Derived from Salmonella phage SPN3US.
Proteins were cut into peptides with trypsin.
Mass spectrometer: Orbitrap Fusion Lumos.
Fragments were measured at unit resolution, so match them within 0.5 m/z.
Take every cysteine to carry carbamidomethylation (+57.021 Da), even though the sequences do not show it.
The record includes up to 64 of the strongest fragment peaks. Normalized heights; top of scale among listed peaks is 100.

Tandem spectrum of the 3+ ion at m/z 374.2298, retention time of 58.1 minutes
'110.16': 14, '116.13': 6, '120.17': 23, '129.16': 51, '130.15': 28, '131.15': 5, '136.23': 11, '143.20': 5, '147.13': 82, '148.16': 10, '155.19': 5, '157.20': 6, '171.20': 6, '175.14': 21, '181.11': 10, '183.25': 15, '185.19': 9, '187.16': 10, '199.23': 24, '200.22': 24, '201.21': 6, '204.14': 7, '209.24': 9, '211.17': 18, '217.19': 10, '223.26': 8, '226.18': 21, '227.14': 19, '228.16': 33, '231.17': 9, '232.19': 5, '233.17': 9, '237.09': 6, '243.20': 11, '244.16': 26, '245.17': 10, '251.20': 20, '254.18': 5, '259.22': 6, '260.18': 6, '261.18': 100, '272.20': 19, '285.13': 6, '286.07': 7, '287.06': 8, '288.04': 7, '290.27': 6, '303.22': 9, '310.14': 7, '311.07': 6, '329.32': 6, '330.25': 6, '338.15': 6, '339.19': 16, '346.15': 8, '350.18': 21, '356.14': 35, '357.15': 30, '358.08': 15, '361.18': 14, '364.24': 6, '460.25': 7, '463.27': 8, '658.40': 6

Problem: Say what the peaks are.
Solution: immonium H (110.16) | y1-H2O (129.16) | y1 (147.13) | a2 (185.19) | y2 (290.27) | b3 (350.18) | y3 (361.18) | y4 (460.25) | b4 (463.27) | y6 (658.40)

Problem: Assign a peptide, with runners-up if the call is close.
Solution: VLHLPTVAE(+14.02)K (probable, 90%)

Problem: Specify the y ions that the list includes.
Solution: y1, y2, y3, y4 and y6.

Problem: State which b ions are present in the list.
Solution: b3 and b4.

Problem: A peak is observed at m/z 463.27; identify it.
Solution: The ion b4 gives the peak at m/z 463.27; it corresponds to the first 4 residues (VLHL), charge 1+.